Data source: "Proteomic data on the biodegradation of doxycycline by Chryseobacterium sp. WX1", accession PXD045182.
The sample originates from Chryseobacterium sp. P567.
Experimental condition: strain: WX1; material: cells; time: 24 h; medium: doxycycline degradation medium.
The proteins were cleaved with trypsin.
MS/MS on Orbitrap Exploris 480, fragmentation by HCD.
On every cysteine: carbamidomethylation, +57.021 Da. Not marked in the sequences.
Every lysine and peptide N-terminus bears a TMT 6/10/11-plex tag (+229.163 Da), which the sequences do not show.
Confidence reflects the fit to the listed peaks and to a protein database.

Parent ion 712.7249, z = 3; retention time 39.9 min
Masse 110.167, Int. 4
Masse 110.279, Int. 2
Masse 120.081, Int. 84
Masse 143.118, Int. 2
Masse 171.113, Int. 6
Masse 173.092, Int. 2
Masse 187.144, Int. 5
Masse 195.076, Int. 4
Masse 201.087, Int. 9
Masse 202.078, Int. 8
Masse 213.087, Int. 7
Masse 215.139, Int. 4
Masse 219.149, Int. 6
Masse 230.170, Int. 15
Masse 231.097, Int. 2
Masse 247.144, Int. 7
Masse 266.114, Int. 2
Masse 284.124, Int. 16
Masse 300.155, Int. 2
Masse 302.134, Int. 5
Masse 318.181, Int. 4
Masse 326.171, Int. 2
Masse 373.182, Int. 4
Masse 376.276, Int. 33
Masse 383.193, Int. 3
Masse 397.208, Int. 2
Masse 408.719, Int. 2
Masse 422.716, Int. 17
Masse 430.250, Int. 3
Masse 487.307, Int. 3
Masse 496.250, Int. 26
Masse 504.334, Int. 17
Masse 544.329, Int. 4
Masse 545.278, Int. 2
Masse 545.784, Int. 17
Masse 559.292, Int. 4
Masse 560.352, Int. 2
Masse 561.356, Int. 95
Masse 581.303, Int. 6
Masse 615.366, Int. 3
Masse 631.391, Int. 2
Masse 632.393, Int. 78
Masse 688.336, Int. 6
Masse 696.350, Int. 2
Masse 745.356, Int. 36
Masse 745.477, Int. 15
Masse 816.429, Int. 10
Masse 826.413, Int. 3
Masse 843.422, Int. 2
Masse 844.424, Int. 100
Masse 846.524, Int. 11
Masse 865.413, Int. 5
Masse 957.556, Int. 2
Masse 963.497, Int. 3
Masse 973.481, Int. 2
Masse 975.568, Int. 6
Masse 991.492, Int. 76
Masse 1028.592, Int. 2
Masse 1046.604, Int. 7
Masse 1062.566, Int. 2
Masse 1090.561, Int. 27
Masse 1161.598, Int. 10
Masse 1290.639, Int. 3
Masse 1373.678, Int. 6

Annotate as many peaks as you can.
y1 +K at 376.276; y2 +Q at 504.334; y3 +G at 561.356; y4 +A at 632.393; y5 +L at 745.477; y6 +T at 846.524; y7 +E at 975.568; y8 +A at 1046.604; b2 +AE at 430.250; b3 +E at 559.292; b4 +E at 688.336; b5 +G at 745.356; b6 +V at 844.424; b7 +F at 991.492; b8 +V at 1090.561; b9 +A at 1161.598; b10 +E at 1290.639; y2-NH3 at 487.307; y3-NH3 at 544.329; y4-NH3 at 615.366; y7-H2O at 957.556; y8-H2O at 1028.592; b6-H2O at 826.413; b7-H2O at 973.481; b11-H2O at 1373.678; a6 at 816.429; a7 at 963.497; a8 at 1062.566; internal-VA-CO at 143.118; internal-VA at 171.113; internal-AE-CO at 173.092; internal-TL-CO at 187.144; internal-AE at 201.087; internal-ET-H2O at 213.087; internal-TL at 215.139; internal-VF-CO at 219.149; internal-ET at 231.097; internal-VF at 247.144; internal-AET-H2O at 284.124; internal-VAE at 300.155; internal-AET at 302.134; internal-FVA at 318.181; immonium F at 120.081; whole tag at 230.170

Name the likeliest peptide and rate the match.
- AEEEGVFVAETLAGQK, probability 0.99

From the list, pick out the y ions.
y1, y2, y3, y4, y5, y6, y7 and y8.

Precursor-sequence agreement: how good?
theoretical_mz=712.7245; error=+0.6 ppm.

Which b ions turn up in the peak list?
b2, b3, b4, b5, b6, b7, b8, b9 and b10.